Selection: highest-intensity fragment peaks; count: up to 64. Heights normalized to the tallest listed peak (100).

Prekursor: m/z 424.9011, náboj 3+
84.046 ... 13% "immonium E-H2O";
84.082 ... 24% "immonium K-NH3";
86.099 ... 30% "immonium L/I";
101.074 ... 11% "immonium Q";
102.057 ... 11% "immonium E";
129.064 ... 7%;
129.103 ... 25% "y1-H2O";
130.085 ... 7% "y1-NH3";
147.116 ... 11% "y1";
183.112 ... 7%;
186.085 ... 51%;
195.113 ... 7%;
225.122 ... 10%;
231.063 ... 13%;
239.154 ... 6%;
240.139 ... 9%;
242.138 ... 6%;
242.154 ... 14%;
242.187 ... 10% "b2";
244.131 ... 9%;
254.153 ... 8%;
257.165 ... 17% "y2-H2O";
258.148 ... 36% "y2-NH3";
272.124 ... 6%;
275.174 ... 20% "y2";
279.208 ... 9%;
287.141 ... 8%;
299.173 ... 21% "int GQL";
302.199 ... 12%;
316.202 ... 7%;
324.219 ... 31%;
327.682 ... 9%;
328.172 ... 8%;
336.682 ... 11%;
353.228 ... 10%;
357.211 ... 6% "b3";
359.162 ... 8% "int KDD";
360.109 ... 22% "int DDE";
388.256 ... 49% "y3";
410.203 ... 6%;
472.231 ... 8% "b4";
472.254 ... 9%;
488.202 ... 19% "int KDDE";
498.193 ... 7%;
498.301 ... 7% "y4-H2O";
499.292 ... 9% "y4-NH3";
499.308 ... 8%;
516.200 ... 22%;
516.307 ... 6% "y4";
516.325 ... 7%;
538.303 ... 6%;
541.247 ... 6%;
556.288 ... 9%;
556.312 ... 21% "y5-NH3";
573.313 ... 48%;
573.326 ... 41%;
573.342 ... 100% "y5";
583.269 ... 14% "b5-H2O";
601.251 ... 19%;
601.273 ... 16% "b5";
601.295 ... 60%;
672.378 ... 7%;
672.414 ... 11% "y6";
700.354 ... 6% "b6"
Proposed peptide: LKDDEVGQLQK
Chance of being right: 99%
Mods: none | Elemental formula: C54H93N15O20 | Intensity explained: 51% | Cleavages seen: 9 of 10 | Precursor neutral mass: 1271.681 Da

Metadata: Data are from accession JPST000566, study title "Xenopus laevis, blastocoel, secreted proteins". Sample organism: Xenopus laevis. Proteome analysis of blastocoel fluid from Xenopus laevis embryos to identify secreted proteins, using sensitive nanoLC-MS/MS with miniaturized spray columns. Digestion was done with trypsin.